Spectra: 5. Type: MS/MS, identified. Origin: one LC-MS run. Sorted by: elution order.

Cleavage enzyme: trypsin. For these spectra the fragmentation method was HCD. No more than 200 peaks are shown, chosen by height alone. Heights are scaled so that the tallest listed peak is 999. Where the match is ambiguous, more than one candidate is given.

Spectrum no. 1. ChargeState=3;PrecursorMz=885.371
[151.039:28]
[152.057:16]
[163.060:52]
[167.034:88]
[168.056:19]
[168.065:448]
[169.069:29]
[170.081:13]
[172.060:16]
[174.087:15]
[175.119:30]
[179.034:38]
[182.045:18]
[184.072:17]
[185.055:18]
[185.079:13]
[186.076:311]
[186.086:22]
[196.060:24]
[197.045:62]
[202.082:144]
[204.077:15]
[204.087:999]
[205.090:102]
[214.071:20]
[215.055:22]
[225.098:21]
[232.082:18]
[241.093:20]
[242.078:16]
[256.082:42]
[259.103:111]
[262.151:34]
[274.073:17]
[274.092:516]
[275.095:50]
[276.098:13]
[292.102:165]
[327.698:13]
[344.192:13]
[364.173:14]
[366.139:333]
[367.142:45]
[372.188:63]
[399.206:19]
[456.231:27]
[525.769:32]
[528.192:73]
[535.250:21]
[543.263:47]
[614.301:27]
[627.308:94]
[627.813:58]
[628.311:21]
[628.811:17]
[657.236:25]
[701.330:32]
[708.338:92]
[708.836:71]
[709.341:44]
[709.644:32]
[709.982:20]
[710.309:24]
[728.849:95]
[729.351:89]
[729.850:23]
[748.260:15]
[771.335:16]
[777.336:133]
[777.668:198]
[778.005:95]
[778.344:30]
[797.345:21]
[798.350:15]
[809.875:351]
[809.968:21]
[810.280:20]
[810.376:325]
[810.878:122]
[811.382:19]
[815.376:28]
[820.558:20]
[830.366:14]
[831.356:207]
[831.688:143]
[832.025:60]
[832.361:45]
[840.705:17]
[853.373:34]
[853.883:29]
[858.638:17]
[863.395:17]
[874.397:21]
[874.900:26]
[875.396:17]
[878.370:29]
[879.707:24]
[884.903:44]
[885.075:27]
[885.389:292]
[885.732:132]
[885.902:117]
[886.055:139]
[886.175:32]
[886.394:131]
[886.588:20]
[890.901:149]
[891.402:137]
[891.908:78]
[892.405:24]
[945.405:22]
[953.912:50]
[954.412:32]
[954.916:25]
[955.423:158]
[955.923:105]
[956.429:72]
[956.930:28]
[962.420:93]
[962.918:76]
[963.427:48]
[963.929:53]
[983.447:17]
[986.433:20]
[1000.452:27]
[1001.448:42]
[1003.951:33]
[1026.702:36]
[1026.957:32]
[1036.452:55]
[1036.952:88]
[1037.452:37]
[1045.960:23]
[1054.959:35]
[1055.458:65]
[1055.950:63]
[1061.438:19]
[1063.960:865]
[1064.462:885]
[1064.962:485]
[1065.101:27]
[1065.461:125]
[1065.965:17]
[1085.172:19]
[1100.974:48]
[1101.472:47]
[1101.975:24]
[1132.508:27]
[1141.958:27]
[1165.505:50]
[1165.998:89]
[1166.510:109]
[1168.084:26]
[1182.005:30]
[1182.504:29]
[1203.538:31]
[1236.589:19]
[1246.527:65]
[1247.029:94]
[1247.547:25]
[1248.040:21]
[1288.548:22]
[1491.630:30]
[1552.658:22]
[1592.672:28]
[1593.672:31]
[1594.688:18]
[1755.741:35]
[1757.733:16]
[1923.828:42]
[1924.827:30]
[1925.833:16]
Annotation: oxonium HexNAc-2H2O = 168.065; oxonium HexNAc-2H2O M+1 = 169.069; y1 = 175.119; b2-H2O = 184.072; b2-NH3 = 185.055; oxonium HexNAc-H2O = 186.076; int(AN) = 186.086; b2 = 202.082; oxonium HexNAc = 204.087; oxonium HexNAc M+1 = 205.090; int(HS) = 225.098; b3-H2O = 241.093; b3-NH3 = 242.078; b3 = 259.103; y2 = 262.151; a4 = 344.192; oxonium HexHexNAc = 366.139; oxonium HexHexNAc M+1 = 367.142; b4 = 372.188; y3 = 399.206; y4 = 456.231; oxonium Hex2HexNAc = 528.192; b5 = 535.250; y5 = 543.263; y6 = 614.301; y7 = 701.330; Y1+++ = 709.644; Y1+++ M+1 = 709.982; Y2+++ = 777.336; Y2+++ M+1 = 777.668; Y2+++ M+2 = 778.005; Y2+++ M+3 = 778.344; y8 = 815.376; Y3+++ = 831.356; Y3+++ M+1 = 831.688; Y3+++ M+2 = 832.025; Y3+++ M+3 = 832.361; y16-NH3++ = 853.373; Y0++ = 962.420; Y0++ M+1 = 962.918; Y0++ M+2 = 963.427; Y0++ M+3 = 963.929; y10 = 1000.452; Y1++ = 1063.960; Y1++ M+1 = 1064.462; Y1++ M+2 = 1064.962; Y1++ M+3 = 1065.461; Y2++ = 1165.505; Y2++ M+1 = 1165.998; Y2++ M+2 = 1166.510; Y3++ = 1246.527; Y3++ M+1 = 1247.029; y12 = 1288.548; y14 = 1552.658; Y0 = 1923.828; Y0 M+1 = 1924.827; Y0 M+2 = 1925.833
Candidate: NSGLYTC(+57.02)QANNSASGHSR, glycosylated (about 730 Da of glycan, composition uncertain) (confidence 90%)
Measured neutral mass: 2653.091 Da

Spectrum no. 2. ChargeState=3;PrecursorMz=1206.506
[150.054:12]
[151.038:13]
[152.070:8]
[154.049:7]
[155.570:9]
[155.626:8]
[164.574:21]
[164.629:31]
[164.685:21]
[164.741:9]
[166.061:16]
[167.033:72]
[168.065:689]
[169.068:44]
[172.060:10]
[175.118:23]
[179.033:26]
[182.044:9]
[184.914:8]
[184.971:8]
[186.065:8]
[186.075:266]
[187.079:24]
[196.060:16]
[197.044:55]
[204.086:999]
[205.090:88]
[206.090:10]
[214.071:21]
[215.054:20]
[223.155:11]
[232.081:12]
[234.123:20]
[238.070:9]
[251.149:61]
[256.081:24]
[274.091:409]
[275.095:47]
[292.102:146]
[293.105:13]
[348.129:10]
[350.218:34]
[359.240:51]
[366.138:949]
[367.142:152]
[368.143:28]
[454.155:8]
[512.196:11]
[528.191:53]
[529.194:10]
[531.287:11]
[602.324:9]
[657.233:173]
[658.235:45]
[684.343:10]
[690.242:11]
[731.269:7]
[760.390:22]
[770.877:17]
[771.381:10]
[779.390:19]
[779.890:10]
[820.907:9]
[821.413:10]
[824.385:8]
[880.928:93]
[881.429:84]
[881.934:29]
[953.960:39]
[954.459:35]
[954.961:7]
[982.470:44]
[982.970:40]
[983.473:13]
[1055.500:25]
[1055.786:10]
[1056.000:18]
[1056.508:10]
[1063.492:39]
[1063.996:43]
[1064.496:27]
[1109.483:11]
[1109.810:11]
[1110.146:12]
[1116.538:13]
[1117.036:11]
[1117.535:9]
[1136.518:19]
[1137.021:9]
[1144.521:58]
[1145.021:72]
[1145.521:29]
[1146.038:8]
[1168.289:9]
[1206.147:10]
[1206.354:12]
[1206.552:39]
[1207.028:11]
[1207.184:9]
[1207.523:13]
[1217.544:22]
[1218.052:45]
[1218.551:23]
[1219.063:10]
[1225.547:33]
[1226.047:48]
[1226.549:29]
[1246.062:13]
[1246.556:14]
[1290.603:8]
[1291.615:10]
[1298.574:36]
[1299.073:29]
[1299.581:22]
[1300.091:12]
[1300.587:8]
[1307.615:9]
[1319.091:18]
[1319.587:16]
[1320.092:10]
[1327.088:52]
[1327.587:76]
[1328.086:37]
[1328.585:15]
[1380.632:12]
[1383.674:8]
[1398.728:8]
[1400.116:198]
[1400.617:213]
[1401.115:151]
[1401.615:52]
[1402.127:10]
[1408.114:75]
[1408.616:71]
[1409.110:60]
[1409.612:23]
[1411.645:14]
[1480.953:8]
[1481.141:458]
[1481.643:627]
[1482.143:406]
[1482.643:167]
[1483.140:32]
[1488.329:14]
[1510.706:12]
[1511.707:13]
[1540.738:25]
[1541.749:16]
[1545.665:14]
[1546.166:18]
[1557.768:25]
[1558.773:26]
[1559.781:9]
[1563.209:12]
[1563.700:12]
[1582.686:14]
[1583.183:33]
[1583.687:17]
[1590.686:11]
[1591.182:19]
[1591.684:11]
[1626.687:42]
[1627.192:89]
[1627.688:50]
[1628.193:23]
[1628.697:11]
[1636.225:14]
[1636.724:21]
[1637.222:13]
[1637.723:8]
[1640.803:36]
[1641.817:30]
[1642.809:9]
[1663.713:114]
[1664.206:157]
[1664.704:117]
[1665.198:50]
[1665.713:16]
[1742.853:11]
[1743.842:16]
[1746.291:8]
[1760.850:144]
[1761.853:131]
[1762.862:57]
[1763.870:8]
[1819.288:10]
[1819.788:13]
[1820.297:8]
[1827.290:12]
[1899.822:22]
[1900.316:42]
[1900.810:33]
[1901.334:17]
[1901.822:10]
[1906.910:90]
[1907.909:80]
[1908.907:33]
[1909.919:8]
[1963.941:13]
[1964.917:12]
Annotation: oxonium HexNAc-2H2O = 168.065; oxonium HexNAc-2H2O M+1 = 169.068; y1 = 175.118; oxonium HexNAc-H2O = 186.075; oxonium HexNAc-H2O M+1 = 187.079; oxonium HexNAc = 204.086; oxonium HexNAc M+1 = 205.090; a2 = 223.155; b2 = 251.149; oxonium NeuAc-H2O = 274.091; oxonium NeuAc-H2O M+1 = 275.095; oxonium NeuAc = 292.102; oxonium NeuAc M+1 = 293.105; b3 = 350.218; y3 = 359.240; oxonium HexHexNAc = 366.138; oxonium HexHexNAc M+1 = 367.142; oxonium HexHexNAc M+2 = 368.143; oxonium HexHexNAcFuc = 512.196; oxonium Hex2HexNAc = 528.191; oxonium Hex2HexNAc M+1 = 529.194; y5 = 531.287; oxonium HexHexNAcNeuAc = 657.233; oxonium HexHexNAcNeuAc M+1 = 658.235; y8 = 760.390; Y0++ = 779.390; Y0++ M+1 = 779.890; Y1++ = 880.928; Y1++ M+1 = 881.429; Y1++ M+2 = 881.934; Y1+Fuc++ = 953.960; Y1+Fuc++ M+1 = 954.459; Y1+Fuc++ M+2 = 954.961; Y2++ = 982.470; Y2++ M+1 = 982.970; Y2++ M+2 = 983.473; Y2+Fuc++ = 1055.500; Y2+Fuc++ M+1 = 1056.000; Y2+Fuc++ M+2 = 1056.508; Y3++ = 1063.492; Y3++ M+1 = 1063.996; Y3++ M+2 = 1064.496; Y4++ = 1144.521; Y4++ M+1 = 1145.021; Y4++ M+2 = 1145.521; Y5++ = 1225.547; Y5++ M+1 = 1226.047; Y5++ M+2 = 1226.549; Y0 = 1557.768; Y0 M+1 = 1558.773; Y0 M+2 = 1559.781; Y1 = 1760.850; Y1 M+1 = 1761.853; Y1 M+2 = 1762.862; Y1 M+3 = 1763.870; Y1+Fuc = 1906.910; Y1+Fuc M+1 = 1907.909; Y1+Fuc M+2 = 1908.907; Y1+Fuc M+3 = 1909.919; Y2 = 1963.941
Candidate: LHVGNYN(+2059.73)GTAGDALR (confidence 90%)
Modified residues: an N-glycan of composition HexNAc4Hex5Fuc1NeuAc1 on N7 | Matched intensity: 53% | Measured neutral mass: 3616.496 Da

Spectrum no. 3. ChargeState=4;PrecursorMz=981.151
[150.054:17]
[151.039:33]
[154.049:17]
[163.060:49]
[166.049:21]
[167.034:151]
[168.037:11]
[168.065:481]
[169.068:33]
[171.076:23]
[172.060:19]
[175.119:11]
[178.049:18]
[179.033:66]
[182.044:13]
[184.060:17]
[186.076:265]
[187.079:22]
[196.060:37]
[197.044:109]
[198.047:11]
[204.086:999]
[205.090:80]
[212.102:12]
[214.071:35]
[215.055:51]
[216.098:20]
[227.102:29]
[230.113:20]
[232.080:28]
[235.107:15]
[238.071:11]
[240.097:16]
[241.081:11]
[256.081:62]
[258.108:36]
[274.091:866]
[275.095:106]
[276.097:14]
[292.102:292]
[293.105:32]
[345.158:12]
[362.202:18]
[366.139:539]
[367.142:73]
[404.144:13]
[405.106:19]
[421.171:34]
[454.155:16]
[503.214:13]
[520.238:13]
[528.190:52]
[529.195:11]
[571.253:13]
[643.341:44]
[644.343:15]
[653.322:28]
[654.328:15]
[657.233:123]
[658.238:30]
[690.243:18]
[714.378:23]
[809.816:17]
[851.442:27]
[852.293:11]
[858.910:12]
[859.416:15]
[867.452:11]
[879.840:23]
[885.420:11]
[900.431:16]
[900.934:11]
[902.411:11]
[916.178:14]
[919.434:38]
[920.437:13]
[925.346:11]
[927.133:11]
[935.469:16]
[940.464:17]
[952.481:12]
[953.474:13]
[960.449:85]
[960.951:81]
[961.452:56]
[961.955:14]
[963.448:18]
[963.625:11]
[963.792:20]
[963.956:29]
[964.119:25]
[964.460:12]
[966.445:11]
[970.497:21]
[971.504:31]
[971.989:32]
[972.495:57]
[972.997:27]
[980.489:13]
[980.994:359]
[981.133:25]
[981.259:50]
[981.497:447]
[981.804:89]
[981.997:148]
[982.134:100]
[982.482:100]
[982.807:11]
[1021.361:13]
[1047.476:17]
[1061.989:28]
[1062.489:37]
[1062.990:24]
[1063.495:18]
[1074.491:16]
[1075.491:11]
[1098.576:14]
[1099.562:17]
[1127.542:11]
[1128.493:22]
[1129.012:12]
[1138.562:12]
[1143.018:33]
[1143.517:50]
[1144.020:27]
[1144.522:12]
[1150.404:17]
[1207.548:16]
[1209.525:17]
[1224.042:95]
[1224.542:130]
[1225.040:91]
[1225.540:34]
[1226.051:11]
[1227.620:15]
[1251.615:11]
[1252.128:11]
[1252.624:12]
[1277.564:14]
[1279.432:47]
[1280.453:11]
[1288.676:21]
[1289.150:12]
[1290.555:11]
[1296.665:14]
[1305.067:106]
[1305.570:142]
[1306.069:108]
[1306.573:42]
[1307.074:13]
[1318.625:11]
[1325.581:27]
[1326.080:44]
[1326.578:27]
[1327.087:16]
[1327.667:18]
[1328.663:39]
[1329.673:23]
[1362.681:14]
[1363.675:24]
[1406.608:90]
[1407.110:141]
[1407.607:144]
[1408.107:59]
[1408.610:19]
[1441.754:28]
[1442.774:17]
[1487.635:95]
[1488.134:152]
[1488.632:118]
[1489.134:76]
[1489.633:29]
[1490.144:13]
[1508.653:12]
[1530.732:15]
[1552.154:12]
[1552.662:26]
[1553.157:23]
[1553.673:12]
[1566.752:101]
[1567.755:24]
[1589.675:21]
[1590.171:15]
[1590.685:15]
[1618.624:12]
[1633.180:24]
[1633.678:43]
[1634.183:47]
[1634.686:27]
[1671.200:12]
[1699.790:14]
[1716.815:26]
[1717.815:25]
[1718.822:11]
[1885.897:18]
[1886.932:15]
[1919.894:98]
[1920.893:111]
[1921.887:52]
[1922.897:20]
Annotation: oxonium HexNAc-2H2O = 168.065; oxonium HexNAc-2H2O M+1 = 169.068; oxonium HexNAc-H2O = 186.076; oxonium HexNAc-H2O M+1 = 187.079; oxonium HexNAc = 204.086; oxonium HexNAc M+1 = 205.090; b2 = 235.107; oxonium NeuAc-H2O = 274.091; oxonium NeuAc-H2O M+1 = 275.095; oxonium NeuAc-H2O M+2 = 276.097; oxonium NeuAc = 292.102; oxonium NeuAc M+1 = 293.105; int(MVN) = 345.158; oxonium HexHexNAc = 366.139; oxonium HexHexNAc M+1 = 367.142; oxonium Hex2HexNAc = 528.190; oxonium Hex2HexNAc M+1 = 529.195; y6 = 643.341; y6 M+1 = 644.343; oxonium HexHexNAcNeuAc = 657.233; oxonium HexHexNAcNeuAc M+1 = 658.238; y7 = 714.378; y8 = 851.442; y9-NH3 = 935.469; Y1++ = 960.449; Y1++ M+1 = 960.951; Y1++ M+2 = 961.452; Y1++ M+3 = 961.955; Y2++ = 1061.989; Y2++ M+1 = 1062.489; Y2++ M+2 = 1062.990; Y2++ M+3 = 1063.495; b9 = 1074.491; b9 M+1 = 1075.491; Y3++ = 1143.018; Y3++ M+1 = 1143.517; Y3++ M+2 = 1144.020; Y3++ M+3 = 1144.522; Y4++ = 1224.042; Y4++ M+1 = 1224.542; Y4++ M+2 = 1225.040; Y4++ M+3 = 1225.540; Y5++ = 1305.067; Y5++ M+1 = 1305.570; Y5++ M+2 = 1306.069; Y5++ M+3 = 1306.573; b12-NH3 = 1325.581; b12-NH3 M+1 = 1326.578; Y0 = 1716.815; Y0 M+1 = 1717.815; Y0 M+2 = 1718.822; Y1 = 1919.894; Y1 M+1 = 1920.893; Y1 M+2 = 1921.887; Y1 M+3 = 1922.897
Candidate: SFMVN(+2204.77)WTHAPGNVEK (confidence 90%)
Modified residues: an N-glycan of composition HexNAc4Hex5NeuAc2 on N5 | Matched intensity: 53% | Measured neutral mass: 3920.575 Da

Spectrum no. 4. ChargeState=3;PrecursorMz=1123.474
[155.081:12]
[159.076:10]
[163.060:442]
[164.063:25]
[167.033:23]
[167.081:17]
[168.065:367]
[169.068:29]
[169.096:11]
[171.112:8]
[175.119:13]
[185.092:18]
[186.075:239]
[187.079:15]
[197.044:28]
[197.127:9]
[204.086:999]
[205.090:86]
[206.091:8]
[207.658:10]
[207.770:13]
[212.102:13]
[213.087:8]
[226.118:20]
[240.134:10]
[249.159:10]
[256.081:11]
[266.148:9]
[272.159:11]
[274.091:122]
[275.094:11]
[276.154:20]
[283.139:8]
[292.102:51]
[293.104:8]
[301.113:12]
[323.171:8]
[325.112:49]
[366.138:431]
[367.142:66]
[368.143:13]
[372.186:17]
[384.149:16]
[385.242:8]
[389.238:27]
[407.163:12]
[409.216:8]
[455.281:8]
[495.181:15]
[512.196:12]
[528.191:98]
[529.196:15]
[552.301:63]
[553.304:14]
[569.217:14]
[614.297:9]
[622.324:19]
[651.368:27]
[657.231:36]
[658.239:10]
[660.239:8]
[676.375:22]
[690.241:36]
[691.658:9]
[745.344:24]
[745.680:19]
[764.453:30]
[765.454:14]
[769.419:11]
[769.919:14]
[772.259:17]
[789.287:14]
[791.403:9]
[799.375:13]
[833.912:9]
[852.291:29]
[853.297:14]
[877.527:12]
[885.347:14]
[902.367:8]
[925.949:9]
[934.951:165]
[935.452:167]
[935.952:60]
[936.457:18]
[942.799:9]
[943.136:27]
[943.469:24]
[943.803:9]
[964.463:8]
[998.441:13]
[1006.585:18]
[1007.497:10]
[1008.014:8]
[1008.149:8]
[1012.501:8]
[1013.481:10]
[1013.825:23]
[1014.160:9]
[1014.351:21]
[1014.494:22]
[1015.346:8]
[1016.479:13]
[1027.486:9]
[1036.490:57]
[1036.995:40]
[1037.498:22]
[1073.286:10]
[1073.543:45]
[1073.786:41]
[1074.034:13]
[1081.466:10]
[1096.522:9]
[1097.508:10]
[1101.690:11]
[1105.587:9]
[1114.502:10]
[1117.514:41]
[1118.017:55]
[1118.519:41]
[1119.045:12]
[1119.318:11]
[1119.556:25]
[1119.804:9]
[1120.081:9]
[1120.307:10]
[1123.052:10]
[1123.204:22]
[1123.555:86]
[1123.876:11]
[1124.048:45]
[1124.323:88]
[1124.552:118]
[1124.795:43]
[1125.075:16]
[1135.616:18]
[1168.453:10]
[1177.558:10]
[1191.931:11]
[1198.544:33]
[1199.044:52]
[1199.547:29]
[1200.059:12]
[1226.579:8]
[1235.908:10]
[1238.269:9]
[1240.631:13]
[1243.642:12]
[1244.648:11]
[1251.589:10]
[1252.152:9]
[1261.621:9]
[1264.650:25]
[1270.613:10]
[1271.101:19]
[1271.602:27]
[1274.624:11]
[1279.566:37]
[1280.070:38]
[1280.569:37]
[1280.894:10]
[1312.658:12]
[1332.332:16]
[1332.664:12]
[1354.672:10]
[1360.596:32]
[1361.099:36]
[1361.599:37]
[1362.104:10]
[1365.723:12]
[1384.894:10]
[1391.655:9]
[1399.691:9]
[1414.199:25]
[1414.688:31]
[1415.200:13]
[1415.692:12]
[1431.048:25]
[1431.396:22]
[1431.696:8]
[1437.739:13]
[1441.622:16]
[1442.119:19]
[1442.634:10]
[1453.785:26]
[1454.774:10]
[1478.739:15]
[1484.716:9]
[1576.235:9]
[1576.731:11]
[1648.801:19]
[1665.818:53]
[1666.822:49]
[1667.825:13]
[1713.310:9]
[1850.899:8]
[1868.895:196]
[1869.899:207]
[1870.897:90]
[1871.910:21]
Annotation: oxonium HexNAc-2H2O = 168.065; oxonium HexNAc-2H2O M+1 = 169.068; oxonium HexNAc-H2O = 186.075; oxonium HexNAc-H2O M+1 = 187.079; oxonium HexNAc = 204.086; oxonium HexNAc M+1 = 205.090; oxonium HexNAc M+2 = 206.091; y2 = 276.154; b3 = 301.113; oxonium HexHexNAc = 366.138; oxonium HexHexNAc M+1 = 367.142; oxonium HexHexNAc M+2 = 368.143; b4-H2O = 384.149; y3 = 389.238; int(EILV) = 455.281; oxonium Hex2HexNAc = 528.191; oxonium Hex2HexNAc M+1 = 529.196; y4 = 552.301; y4 M+1 = 553.304; y5 = 651.368; Y3+++ = 745.344; Y3+++ M+1 = 745.680; y6 = 764.453; y6 M+1 = 765.454; b7-NH3 = 772.259; b7 = 789.287; y7 = 877.527; b8-NH3 = 885.347; Y1++ = 934.951; Y1++ M+1 = 935.452; Y1++ M+2 = 935.952; Y1++ M+3 = 936.457; y8 = 1006.585; Y2++ = 1036.490; Y2++ M+1 = 1036.995; Y2++ M+2 = 1037.498; Y3++ = 1117.514; Y3++ M+1 = 1118.017; Y3++ M+2 = 1118.519; y9 = 1135.616; Y4++ = 1198.544; Y4++ M+1 = 1199.044; Y4++ M+2 = 1199.547; Y4++ M+3 = 1200.059; y10 = 1264.650; Y5++ = 1279.566; Y5++ M+1 = 1280.070; Y5++ M+2 = 1280.569; Y0 = 1665.818; Y0 M+1 = 1666.822; Y0 M+2 = 1667.825; Y1 = 1868.895; Y1 M+1 = 1869.899; Y1 M+2 = 1870.897; Y1 M+3 = 1871.910
Candidate: DNATEEEILVYLEK, glycosylated (about 1703 Da of glycan, composition uncertain) (confidence 90%)
Measured neutral mass: 3367.400 Da

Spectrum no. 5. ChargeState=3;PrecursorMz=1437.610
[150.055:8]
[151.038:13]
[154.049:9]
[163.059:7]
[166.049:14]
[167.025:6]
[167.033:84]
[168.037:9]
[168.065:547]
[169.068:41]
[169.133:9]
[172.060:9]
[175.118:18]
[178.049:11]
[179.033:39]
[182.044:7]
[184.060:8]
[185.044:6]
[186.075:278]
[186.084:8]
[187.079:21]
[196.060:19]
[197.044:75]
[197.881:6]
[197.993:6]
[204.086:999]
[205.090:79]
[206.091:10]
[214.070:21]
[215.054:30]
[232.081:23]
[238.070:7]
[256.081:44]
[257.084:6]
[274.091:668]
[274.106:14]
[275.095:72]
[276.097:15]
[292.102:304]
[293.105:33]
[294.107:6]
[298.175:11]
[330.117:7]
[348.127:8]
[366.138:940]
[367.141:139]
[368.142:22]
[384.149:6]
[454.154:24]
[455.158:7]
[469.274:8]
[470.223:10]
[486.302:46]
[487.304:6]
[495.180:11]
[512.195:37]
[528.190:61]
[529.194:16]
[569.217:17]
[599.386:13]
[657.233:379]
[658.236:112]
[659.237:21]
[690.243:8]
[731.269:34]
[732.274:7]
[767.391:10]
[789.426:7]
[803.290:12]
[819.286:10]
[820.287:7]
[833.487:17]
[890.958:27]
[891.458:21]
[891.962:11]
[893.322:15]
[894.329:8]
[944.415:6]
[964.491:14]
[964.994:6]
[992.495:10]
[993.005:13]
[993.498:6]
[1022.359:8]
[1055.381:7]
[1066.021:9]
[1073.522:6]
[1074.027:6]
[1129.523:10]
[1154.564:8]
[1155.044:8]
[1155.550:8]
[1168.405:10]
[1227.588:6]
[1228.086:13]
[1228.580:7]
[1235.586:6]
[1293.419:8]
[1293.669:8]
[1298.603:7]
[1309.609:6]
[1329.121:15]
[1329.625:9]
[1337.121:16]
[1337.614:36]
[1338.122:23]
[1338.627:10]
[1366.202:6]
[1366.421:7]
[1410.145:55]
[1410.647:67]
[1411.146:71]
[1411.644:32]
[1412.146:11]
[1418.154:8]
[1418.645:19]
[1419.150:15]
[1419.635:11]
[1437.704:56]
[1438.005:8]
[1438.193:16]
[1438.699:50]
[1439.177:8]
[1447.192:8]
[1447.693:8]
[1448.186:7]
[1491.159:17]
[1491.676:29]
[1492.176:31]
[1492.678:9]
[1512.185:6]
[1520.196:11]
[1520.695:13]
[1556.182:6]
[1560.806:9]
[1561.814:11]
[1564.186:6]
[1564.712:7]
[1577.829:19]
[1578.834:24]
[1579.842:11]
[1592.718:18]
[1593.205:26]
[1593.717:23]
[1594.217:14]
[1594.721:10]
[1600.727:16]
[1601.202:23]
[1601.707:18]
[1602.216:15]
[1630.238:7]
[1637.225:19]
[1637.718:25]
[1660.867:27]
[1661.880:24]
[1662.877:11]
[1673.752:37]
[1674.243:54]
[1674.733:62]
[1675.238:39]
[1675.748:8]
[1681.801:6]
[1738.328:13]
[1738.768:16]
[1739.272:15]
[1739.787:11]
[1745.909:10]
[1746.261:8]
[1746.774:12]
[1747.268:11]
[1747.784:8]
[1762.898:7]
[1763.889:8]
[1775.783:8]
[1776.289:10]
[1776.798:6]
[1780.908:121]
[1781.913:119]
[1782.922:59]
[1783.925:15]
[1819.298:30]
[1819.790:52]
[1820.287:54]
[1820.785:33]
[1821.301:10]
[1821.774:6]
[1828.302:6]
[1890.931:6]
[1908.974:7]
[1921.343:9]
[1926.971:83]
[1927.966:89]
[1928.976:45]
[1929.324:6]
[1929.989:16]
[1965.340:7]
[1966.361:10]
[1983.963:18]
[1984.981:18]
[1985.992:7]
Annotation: oxonium HexNAc-2H2O = 168.065; oxonium HexNAc-2H2O M+1 = 169.068; y1 = 175.118; oxonium HexNAc-H2O = 186.075; oxonium HexNAc-H2O M+1 = 187.079; oxonium HexNAc = 204.086; oxonium HexNAc M+1 = 205.090; oxonium HexNAc M+2 = 206.091; oxonium NeuAc-H2O = 274.091; oxonium NeuAc-H2O M+1 = 275.095; oxonium NeuAc-H2O M+2 = 276.097; oxonium NeuAc = 292.102; oxonium NeuAc M+1 = 293.105; oxonium NeuAc M+2 = 294.107; oxonium HexHexNAc = 366.138; oxonium HexHexNAc M+1 = 367.141; oxonium HexHexNAc M+2 = 368.142; y4 = 486.302; y4 M+1 = 487.304; oxonium HexHexNAcFuc = 512.195; oxonium Hex2HexNAc = 528.190; oxonium Hex2HexNAc M+1 = 529.194; y5 = 599.386; oxonium HexHexNAcNeuAc = 657.233; oxonium HexHexNAcNeuAc M+1 = 658.236; oxonium HexHexNAcNeuAc M+2 = 659.237; y7 = 833.487; Y1++ = 890.958; Y1++ M+1 = 891.458; Y1++ M+2 = 891.962; Y2++ = 992.495; Y2++ M+1 = 993.005; Y2++ M+2 = 993.498; Y0 = 1577.829; Y0 M+1 = 1578.834; Y0 M+2 = 1579.842; Y1 = 1780.908; Y1 M+1 = 1781.913; Y1 M+2 = 1782.922; Y1 M+3 = 1783.925; Y1+Fuc = 1926.971; Y1+Fuc M+1 = 1927.966; Y1+Fuc M+2 = 1928.976; Y1+Fuc M+3 = 1929.989; Y2 = 1983.963; Y2 M+1 = 1984.981; Y2 M+2 = 1985.992
Candidate: MIENGSLSFLPTLR carrying about 2733 Da of N-glycan of unsettled composition (confidence 90%)
Measured neutral mass: 4309.808 Da